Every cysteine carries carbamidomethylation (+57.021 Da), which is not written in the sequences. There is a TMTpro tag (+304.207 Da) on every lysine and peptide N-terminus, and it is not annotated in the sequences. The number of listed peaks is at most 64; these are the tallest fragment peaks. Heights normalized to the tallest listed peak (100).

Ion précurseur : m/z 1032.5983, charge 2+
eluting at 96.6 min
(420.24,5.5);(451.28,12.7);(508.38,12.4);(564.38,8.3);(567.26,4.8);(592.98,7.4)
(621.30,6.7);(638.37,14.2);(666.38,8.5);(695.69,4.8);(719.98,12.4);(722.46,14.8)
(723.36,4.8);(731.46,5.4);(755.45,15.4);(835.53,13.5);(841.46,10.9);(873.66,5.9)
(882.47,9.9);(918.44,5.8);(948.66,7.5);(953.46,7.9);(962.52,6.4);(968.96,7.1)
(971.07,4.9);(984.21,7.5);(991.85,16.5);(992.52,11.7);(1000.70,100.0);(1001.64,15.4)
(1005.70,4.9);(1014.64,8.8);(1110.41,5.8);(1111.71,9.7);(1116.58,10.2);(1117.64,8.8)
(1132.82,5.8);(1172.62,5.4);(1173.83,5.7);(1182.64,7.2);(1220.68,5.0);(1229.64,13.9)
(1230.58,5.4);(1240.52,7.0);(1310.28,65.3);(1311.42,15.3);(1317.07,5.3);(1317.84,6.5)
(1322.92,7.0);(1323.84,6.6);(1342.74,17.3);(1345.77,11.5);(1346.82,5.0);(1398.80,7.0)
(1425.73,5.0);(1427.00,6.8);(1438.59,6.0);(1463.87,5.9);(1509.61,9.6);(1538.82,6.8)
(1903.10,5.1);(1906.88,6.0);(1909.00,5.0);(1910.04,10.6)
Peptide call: DFVSEAYLITLGK (about even, 50%); alternatively DFVSEAYLLTLGK (about even, 50%)
I/L variants: identical fragment masses.
Precursor neutral mass: 2063.182 Da
Assignments (first sequence): 420.24: b1, 451.28: y1, 508.38: y2, 567.26: b2, 621.30: y3, 638.37: a3, 666.38: b3, 722.46: y4, 723.36: y4 13C, 835.53: y5, 882.47: b5, 948.66: y6, 953.46: b6, 1111.71: y7, 1116.58: b7, 1117.64: b7 13C, 1182.64: y8, 1229.64: b8, 1230.58: b8 13C, 1342.74: b9, 1398.80: y10, 1425.73: b10-H2O, 1538.82: b11-H2O

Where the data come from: This one is from Homo sapiens. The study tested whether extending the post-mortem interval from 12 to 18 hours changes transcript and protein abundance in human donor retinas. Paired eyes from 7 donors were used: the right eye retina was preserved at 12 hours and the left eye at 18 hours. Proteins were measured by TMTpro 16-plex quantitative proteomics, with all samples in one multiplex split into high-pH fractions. The protease here was trypsin. The instrument was Orbitrap Eclipse, and the fragmentation method was CID. Expect fragment mass errors of up to 0.5 m/z.